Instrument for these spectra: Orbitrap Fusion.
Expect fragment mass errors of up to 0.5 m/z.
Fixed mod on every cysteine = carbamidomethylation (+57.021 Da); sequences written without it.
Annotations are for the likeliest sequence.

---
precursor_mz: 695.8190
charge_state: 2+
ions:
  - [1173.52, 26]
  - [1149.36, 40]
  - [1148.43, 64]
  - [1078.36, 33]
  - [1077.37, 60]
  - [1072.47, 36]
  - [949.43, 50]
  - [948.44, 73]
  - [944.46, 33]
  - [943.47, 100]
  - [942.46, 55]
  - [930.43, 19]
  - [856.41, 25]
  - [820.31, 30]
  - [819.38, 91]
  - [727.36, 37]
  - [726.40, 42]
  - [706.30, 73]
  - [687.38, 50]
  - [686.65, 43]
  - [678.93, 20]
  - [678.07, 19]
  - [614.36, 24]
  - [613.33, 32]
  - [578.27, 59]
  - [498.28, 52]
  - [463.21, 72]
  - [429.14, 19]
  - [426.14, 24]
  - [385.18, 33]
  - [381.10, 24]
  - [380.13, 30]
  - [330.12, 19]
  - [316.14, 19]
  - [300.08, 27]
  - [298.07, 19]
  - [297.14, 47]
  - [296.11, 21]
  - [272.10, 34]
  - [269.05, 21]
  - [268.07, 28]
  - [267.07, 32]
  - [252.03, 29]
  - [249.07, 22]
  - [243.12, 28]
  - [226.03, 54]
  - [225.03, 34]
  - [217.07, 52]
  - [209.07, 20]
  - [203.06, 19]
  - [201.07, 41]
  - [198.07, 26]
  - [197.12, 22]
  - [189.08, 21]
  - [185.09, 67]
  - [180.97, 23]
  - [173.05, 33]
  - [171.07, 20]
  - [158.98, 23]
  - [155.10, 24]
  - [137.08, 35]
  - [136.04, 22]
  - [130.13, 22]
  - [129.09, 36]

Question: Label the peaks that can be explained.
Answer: y1 +R[+10.0083] (185.09), y2 +M (316.14), y3 +F (463.21), y4 +D (578.27), y5 +Q (706.30), y6 +L (819.38), y7 +E (948.44), y8 +E (1077.37), y9 +A (1148.43), b2 +QN (243.12), y7-H2O (930.43), b2-H2O (225.03), b2-NH3 (226.03), b3-H2O (296.11), b3-NH3 (297.14), b4-NH3 (426.14), parent-H2O++ (686.65), y6 M+1 (820.31), y7 M+1 (949.43), y8 M+1 (1078.36), y9 M+1 (1149.36)

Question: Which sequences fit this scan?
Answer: QNAEELQDFMR[+10.0083] (high)

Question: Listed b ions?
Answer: b2.

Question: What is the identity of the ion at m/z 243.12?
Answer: m/z 243.12: b2, the first 2 residues (QN), charge 1+.

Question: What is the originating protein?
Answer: RNA polymerase II-associated protein 3 (RPAP3, Q9H6T3), residues 16 to 26.